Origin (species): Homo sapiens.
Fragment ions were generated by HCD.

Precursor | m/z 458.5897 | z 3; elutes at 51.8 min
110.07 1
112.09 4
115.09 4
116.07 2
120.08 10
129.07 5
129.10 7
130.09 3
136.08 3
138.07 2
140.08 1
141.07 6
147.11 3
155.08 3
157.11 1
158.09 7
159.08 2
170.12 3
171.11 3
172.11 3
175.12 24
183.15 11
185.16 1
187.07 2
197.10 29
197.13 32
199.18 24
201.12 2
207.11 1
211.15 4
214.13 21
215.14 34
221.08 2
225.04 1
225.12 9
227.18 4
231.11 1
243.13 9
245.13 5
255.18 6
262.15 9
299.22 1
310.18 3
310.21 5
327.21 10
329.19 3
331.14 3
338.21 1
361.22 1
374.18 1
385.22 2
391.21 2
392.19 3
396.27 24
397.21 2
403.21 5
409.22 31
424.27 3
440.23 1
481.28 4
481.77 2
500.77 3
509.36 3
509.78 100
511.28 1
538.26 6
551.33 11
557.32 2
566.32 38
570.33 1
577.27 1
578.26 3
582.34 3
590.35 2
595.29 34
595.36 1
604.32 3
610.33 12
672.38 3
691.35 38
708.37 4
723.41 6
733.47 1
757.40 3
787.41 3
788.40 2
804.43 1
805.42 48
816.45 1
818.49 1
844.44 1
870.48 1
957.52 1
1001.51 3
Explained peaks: {"y1": 175.12, "y2": 262.15, "y3": 409.22, "y4": 538.26, "y5": 595.29, "y6": 708.37, "y7": 805.42, "y7(2+)": 403.21, "y9(2+)": 509.78, "y10(2+)": 566.32, "b2": 243.13, "y1-H2O": 157.11, "y1-NH3": 158.09, "y2-NH3": 245.13, "y3-H2O": 391.21, "y3-NH3": 392.19, "y5-H2O": 577.27, "y5-NH3": 578.26, "y7-H2O": 787.41, "y9-NH3": 1001.51, "y9-H2O(2+)": 500.77, "y10-H2O(2+)": 557.32, "b2-H2O": 225.12, "b3-H2O": 338.21, "b5-H2O": 551.33, "b8-H2O": 818.49, "a2": 215.14, "internal GE-CO": 159.08, "internal IG": 171.11, "internal PI-CO": 183.15, "internal GE": 187.07, "internal LI-CO": 199.18, "internal PI": 211.15, "internal GR": 214.13, "internal LI": 227.18, "internal IGR": 327.21, "internal PIGE": 397.21, "internal IGRP": 424.27, "R-NH3 immonium": 112.09, "F immonium": 120.08}
Peptide candidates:
* ELIGRPIGEFSR | secure, 99%
PTMs: none
Elemental formula: C61H100N18O18
Cleavages seen: 9 of 11
Protein: High affinity cationic amino acid transporter 1 (SLC7A1, P30825)
Residues: 138-149
Organism: Homo sapiens
Precursor neutral mass: 1372.747 Da
Order not fixed by the main ion series: E1-L2, G4-R5